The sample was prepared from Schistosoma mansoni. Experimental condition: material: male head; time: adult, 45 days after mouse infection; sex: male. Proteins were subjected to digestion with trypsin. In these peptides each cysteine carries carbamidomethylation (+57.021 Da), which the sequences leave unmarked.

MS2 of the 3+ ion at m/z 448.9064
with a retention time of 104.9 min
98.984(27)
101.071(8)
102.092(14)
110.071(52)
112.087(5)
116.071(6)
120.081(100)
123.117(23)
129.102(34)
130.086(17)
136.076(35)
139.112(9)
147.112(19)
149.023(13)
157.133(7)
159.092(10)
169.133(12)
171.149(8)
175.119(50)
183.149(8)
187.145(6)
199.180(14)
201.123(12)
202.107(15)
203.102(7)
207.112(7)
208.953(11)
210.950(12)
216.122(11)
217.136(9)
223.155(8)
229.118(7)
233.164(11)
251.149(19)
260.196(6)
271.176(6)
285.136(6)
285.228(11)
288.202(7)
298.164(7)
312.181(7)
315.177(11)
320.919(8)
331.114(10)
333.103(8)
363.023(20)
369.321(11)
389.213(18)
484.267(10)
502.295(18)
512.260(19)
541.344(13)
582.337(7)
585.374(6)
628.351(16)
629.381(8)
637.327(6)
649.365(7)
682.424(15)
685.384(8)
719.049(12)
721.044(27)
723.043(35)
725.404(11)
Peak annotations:
y_1	175.119
y_3	389.213
y_4	502.295
y_5	649.365
b_2	251.149
b_5	512.260
a_2	223.155
a_5	484.267
Imm-H	110.071
Imm-R-NH3	112.087
Imm-F	120.081
Possible peptides:
  IHGGFPSFLVDR [99%]
Modifications: none | Chemical formula: C63H93N17O16 | Mass error: -0.9 ppm | Intensity explained: 32% | Backbone bonds with an ion: 6 of 11 | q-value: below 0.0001 | From protein: long-chain-fatty-acid--CoA ligase (A0A3Q0KJU6) | Protein's organism: Schistosoma mansoni